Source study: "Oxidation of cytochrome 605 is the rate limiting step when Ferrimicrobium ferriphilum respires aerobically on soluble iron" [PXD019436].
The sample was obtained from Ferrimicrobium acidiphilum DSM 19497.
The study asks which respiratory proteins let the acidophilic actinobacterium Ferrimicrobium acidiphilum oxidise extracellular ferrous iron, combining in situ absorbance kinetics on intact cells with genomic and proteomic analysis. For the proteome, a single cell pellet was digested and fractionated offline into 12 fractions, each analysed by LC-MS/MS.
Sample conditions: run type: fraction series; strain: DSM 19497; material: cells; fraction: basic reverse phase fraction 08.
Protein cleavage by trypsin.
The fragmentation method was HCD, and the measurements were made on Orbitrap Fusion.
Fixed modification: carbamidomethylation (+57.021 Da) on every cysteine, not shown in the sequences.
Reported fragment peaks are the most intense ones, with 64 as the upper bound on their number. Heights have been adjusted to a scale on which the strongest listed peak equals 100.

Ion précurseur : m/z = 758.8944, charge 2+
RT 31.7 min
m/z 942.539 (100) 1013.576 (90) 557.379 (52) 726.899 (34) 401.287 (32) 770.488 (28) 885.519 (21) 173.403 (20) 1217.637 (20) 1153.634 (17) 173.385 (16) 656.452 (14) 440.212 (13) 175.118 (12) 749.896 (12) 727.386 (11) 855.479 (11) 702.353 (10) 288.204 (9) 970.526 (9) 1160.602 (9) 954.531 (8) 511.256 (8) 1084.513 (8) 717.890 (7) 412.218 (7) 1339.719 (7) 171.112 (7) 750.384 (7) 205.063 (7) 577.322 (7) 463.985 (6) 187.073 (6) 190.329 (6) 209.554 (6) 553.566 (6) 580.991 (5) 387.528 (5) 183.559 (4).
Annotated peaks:
  175.118 y1
  288.204 y2
  401.287 y3
  557.379 y5
  656.452 y6
  770.488 y7
  885.519 y8
  942.539 y9
  1013.576 y10
  1160.602 y11
  1217.637 y12
  702.353 y14²⁺
  171.112 b2
  1153.634 y12-CH4SO
  440.212 b5-CH4SO
  511.256 b6-CH4SO
  726.899 prec-CH4SO²⁺
  749.896 prec-H2O²⁺
  750.384 prec-NH3²⁺
  187.073 internal GE
  205.063 internal GM[+15.9949]
Ranked matches:
* LGEGM[+15.9949]AGDNVGVLLR (0.99)
Mods: oxidation on M5
Error: +1.8 ppm
Cleavages seen: 13 of 14
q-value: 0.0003
From protein: Elongation factor Tu (tuf, A0A0D8FWX0)
Organism: Ferrimicrobium acidiphilum
Specificity: one end was not made by the enzyme